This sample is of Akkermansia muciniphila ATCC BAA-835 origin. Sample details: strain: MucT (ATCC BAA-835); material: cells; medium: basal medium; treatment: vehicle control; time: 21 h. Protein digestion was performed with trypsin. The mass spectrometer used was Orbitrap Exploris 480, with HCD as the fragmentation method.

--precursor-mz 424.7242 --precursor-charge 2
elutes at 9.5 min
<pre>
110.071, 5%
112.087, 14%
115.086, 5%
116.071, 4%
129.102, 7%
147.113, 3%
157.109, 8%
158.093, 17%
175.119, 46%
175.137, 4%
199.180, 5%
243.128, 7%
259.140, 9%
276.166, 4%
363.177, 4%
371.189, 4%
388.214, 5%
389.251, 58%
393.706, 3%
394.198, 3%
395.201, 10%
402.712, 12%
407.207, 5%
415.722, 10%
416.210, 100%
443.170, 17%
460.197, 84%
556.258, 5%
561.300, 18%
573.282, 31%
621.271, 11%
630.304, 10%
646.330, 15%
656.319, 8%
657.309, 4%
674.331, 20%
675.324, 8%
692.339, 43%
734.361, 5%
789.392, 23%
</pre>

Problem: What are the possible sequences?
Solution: {"RMGDLTR": "99%"}

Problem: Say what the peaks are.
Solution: 175.119 [y1] | 276.166 [y2] | 389.251 [y3] | 561.300 [y5] | 692.339 [y6] | 460.197 [b4] | 573.282 [b5] | 674.331 [b6] | 157.109 [y1-H2O] | 158.093 [y1-NH3] | 259.140 [y2-NH3] | 443.170 [b4-NH3] | 556.258 [b5-NH3] | 656.319 [b6-H2O] | 646.330 [a6] | 415.722 [precursor-H2O²⁺] | 416.210 [precursor-NH3²⁺] | 112.087 [immonium R-NH3]

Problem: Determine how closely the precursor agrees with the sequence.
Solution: The error is +0.5 ppm relative to the theoretical m/z of 424.7240.

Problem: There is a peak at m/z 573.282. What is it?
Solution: m/z 573.282 is assigned as b5, that is, the first 5 residues (RMGDL), charge 1+.

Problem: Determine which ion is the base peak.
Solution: The peak at m/z 416.210 comes from precursor-NH3²⁺, that is, the whole peptide after loss of ammonia.